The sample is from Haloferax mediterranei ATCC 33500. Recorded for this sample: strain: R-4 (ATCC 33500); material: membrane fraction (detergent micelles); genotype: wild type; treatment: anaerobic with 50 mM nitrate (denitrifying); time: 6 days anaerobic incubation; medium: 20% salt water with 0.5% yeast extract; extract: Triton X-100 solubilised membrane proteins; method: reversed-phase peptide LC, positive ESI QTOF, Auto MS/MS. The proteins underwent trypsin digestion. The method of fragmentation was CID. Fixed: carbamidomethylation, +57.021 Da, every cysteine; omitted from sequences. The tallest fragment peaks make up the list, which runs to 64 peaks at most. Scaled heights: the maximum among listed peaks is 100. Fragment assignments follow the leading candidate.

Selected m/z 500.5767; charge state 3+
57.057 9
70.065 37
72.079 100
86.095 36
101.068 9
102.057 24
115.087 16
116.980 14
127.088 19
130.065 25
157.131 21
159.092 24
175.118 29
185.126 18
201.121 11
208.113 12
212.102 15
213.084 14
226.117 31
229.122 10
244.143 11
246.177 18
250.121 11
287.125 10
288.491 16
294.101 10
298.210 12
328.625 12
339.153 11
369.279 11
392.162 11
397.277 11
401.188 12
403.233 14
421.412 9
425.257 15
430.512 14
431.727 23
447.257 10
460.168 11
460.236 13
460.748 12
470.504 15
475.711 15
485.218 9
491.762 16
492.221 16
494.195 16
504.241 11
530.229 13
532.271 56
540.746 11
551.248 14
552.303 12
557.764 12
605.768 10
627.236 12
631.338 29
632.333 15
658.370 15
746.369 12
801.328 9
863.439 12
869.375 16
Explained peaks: 175.118 -> y1 +R | 403.233 -> y3 +VE | 532.271 -> y4 +E | 631.338 -> y5 +V | 746.369 -> y6 +D | 212.102 -> b3 +GGP | 869.375 -> b8 | 551.248 -> b6-17 | 70.065 -> immonium P | 72.079 -> immonium V | 86.095 -> immonium L/I | 159.092 -> immonium W
ID: GGPQIDWDVEVER - secure, 99%
Mods: none
Calculated mass: 1498.7052 Da
Precursor mass error: +2.0 ppm
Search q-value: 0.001
From protein: Uncharacterized protein (HFX_6075, I3RAE2)
Species: Haloferax mediterranei
Observed mass: 1498.708 Da
Stretches of unproven order: G1-P3, Q4-W7, V11-E12